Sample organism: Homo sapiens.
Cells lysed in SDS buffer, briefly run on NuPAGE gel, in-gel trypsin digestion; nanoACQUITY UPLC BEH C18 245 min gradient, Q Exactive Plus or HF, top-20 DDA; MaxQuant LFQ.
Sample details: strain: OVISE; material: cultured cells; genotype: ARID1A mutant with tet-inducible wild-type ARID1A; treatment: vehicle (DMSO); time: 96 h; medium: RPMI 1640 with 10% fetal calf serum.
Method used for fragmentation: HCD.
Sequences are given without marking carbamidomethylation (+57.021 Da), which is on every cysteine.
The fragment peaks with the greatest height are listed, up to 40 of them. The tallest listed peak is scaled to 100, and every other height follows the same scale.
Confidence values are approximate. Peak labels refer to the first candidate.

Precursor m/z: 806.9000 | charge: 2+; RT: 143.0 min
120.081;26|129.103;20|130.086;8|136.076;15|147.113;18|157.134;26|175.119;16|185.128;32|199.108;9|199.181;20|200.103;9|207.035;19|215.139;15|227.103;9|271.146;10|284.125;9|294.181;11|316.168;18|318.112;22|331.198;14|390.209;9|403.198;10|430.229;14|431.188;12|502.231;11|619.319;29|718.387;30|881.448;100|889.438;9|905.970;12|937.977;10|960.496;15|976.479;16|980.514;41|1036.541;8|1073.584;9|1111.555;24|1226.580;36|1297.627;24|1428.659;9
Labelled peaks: 175.119 y1+, 390.209 y4+, 619.319 y6+, 718.387 y7+, 881.448 y8+, 980.514 y9+, 1111.555 y10+, 1226.580 y11+, 1297.627 y12+, 1428.659 y13+, 185.128 b2+, 316.168 b3+, 502.231 b5+, 157.134 a2+, 318.112 internal-MAD, 136.076 imm. Y
Ranked matches: {"ALMADMVYVTQSAGR": "99%"}
PTMs: none; Mass error: +6.5 ppm; Cleavages seen: 10 of 14; Source protein: U5 small nuclear ribonucleoprotein 200 kDa helicase (SNRNP200, O75643); Protein positions: 1076-1090; Measured neutral mass: 1611.785 Da